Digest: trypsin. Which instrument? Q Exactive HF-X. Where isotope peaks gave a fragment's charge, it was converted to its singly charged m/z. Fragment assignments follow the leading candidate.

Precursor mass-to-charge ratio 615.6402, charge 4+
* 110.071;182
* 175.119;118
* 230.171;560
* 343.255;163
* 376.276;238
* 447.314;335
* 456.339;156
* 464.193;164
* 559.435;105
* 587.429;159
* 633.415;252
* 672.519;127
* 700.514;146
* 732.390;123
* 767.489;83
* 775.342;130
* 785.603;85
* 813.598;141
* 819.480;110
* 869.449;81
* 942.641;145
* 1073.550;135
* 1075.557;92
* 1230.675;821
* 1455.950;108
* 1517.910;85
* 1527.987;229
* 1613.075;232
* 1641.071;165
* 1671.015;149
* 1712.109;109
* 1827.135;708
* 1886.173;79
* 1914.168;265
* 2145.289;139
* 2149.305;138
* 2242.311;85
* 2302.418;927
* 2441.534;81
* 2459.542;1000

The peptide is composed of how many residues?
It has 16 residues.

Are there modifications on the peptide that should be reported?
Affirmative: a TMT 6/10/11-plex tag on the N-terminus, a TMT 6/10/11-plex tag on K1, a TMT 6/10/11-plex tag on K7 and a TMT 6/10/11-plex tag on K16.

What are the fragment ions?
376.276 = y1 | 447.314 = y2 | 633.415 = y4 | 819.480 = y6 | 1517.910 = y12 | 587.429 = b1 | 700.514 = b2 | 813.598 = b3 | 942.641 = b4 | 1527.987 = b9 | 1641.071 = b10 | 1712.109 = b11 | 1827.135 = b12 | 1914.168 = b13 | 559.435 = a1 | 672.519 = a2 | 785.603 = a3 | 1613.075 = a10 | 1886.173 = a13 | 2459.542 = parent | 230.171 = whole tag

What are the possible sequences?
[TMT6plex]-K[TMT6plex]LLEGGK[TMT6plex]GGIADSVAK[TMT6plex]
Reliability: very strong

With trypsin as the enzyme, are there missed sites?
2: after K1 and K7.

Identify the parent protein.
Rab3 GTPase-activating protein non-catalytic subunit (RAB3GAP2, Q9H2M9), residues 929 to 944.

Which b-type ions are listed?
b1, b2, b3, b4, b9, b10, b11, b12 and b13.